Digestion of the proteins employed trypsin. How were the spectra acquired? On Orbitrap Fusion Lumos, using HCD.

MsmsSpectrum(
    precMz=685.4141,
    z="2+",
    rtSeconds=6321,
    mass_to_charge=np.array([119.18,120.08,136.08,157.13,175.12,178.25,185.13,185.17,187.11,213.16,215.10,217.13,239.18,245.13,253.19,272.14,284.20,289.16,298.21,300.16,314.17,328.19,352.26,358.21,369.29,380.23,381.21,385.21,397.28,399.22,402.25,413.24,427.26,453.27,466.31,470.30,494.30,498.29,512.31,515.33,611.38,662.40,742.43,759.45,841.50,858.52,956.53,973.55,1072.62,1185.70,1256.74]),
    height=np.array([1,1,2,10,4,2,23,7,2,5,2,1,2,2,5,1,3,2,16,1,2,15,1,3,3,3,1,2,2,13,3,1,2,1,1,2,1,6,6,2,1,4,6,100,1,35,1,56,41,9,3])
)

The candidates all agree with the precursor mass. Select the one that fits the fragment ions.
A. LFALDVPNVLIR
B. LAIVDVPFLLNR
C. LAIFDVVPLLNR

B fits best.

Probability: 99%
Identified fragments: immonium F at 120.08, a2 at 157.13, y1 at 175.12, b2 at 185.13, internal IV-CO at 185.17, internal VD-CO at 187.11, internal IV at 213.16, internal VD at 215.10, internal PF-CO at 217.13, internal PF at 245.13, y2-NH3 at 272.14, internal AIV at 284.20, y2 at 289.16, b3 at 298.21, internal VDV at 314.17, internal IVD at 328.19, internal PFL at 358.21, a4 at 369.29, y6²⁺ at 380.23, b4 at 397.28, internal AIVD at 399.22, y3 at 402.25, internal IVDV at 427.26, b5-H2O at 494.30, b5 at 512.31, y4 at 515.33, b6 at 611.38, y5 at 662.40, y6-NH3 at 742.43, y6 at 759.45, y7-NH3 at 841.50, y7 at 858.52, y8-NH3 at 956.53, y8 at 973.55, y9 at 1072.62, y10 at 1185.70, y11 at 1256.74